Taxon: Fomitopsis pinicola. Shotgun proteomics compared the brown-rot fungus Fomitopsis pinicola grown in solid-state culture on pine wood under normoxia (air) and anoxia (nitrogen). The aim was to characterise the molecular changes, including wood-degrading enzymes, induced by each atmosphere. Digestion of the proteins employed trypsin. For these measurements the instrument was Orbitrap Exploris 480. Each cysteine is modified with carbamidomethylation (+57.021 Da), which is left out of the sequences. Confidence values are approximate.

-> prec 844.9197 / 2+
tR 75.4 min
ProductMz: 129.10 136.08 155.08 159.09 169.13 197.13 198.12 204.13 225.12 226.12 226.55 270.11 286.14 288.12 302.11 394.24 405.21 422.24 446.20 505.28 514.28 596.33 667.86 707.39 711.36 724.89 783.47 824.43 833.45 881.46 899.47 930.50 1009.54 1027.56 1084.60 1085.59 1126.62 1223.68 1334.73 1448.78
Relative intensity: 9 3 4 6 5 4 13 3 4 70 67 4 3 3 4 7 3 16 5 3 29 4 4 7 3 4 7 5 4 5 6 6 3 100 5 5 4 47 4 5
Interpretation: ADTYGPGKSYNLFAGK (0.90)
Theoretical neutral mass: 1687.8206 Da
Mass error: +2.5 ppm
Explained intensity: 39%
Backbone bonds with an ion: 6 of 15
Matched peaks:
* 129.10 = y1-H2O
* 136.08 = immonium Y
* 204.13 = y2
* 270.11 = b3-H2O
* 288.12 = b3
* 405.21 = y4-NH3
* 422.24 = y4
* 505.28 = y9-H2O++
* 514.28 = y9++
* 881.46 = y8-H2O
* 899.47 = y8
* 1009.54 = y9-H2O
* 1027.56 = y9
* 1084.60 = y10